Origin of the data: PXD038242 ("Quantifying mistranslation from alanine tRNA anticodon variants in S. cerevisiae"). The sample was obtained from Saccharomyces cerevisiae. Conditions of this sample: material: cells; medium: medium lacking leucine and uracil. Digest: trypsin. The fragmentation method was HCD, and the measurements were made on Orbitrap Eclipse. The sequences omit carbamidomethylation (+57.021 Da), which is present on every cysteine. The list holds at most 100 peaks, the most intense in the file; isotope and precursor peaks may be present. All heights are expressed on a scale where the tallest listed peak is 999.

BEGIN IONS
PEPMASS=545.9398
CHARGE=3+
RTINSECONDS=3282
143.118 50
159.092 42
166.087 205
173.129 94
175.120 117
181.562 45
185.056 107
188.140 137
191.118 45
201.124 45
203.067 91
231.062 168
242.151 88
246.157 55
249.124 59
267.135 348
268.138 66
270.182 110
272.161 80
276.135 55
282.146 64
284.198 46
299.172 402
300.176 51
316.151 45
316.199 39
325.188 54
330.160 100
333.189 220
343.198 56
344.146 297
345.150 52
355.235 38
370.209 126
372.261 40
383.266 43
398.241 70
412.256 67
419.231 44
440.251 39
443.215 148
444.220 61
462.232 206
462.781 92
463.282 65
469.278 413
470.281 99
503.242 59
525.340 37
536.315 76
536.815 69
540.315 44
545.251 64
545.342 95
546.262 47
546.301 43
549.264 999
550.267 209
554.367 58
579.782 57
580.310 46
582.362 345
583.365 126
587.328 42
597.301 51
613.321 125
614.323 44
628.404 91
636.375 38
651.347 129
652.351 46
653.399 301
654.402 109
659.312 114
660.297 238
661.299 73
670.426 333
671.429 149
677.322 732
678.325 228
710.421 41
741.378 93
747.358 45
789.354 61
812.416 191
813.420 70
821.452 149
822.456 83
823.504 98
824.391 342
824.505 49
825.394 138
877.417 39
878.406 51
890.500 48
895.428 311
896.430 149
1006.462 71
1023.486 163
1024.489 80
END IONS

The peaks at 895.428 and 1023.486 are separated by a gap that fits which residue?
They sit 128.058 apart, and that matches glutamine (Q) (residue mass 128.059).

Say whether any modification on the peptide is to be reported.
Yes. To report: acetylation on K5.

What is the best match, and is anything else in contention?
DDLVK[+42.0106]QAFQSESAR
Chance of being right: 99%
Also possible: none close

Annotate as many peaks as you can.
* 175.120 = y1
* 246.157 = y2
* 333.189 = y3
* 462.232 = y4
* 549.264 = y5
* 677.322 = y6
* 824.391 = y7
* 895.428 = y8
* 1023.486 = y9
* 597.301 = y10^2
* 231.062 = b2
* 344.146 = b3
* 443.215 = b4
* 613.321 = b5
* 741.378 = b6
* 812.416 = b7
* 444.220 = y4-H2O
* 659.312 = y6-H2O
* 660.297 = y6-NH3
* 330.160 = y6-H2O^2
* 877.417 = y8-H2O
* 878.406 = y8-NH3
* 1006.462 = y9-NH3
* 503.242 = y9-H2O^2
* 203.067 = a2
* 316.151 = a3
* 270.182 = int. VK[+42.0106]
* 276.135 = int. FQ
* 299.172 = int. K[+42.0106]Q
* 370.209 = int. K[+42.0106]QA
* 383.266 = int. LVK[+42.0106]
* 398.241 = int. VK[+42.0106]Q
* 469.278 = int. VK[+42.0106]QA
* 143.118 = Imm-K(ac)
* 300.176 = int. K[+42.0106]Q isotope
* 345.150 = b3 isotope
* 470.281 = int. VK[+42.0106]QA isotope
* 550.267 = y5 isotope
* 614.323 = b5 isotope
* 661.299 = y6-NH3 isotope
* 678.325 = y6 isotope
* 813.420 = b7 isotope
* 825.394 = y7 isotope
* 896.430 = y8 isotope
* 1024.489 = y9 isotope

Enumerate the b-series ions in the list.
b2, b3, b4, b5, b6 and b7.

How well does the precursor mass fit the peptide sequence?
Compared with the calculated m/z (545.9373), the error amounts to +4.6 ppm.